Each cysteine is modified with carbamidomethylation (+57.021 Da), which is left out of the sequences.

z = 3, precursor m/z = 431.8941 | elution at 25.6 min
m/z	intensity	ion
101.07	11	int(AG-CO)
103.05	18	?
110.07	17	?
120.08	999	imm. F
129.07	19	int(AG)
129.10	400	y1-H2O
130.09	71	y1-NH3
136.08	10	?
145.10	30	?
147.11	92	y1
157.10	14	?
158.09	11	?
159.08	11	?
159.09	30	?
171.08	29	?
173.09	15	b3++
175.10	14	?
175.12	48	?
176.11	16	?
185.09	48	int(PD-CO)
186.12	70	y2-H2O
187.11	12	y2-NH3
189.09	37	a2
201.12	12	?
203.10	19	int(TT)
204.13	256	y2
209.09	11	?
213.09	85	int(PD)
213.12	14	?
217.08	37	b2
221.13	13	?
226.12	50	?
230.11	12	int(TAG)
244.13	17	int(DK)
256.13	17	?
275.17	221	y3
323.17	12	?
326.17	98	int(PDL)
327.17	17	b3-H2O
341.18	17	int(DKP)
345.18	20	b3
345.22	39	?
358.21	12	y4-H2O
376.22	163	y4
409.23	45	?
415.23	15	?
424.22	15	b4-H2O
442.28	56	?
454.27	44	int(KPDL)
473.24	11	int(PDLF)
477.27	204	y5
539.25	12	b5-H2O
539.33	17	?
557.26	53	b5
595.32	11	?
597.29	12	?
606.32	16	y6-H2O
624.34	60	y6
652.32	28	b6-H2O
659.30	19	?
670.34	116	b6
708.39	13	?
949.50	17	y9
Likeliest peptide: TDKPDLFTTAGK 99%
Molecular formula: C57H92N14O20; Calculated monoisotopic mass: 1292.6612 Da; Error: -0.6 ppm; Order not fixed by the main ion series: T1-D2, P4-D5

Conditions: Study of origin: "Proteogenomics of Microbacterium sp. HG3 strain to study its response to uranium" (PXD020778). Organism(s): Microbacterium sp. Experimental condition: strain: HG3. Enzyme: trypsin. MS/MS acquired on Q Exactive HF.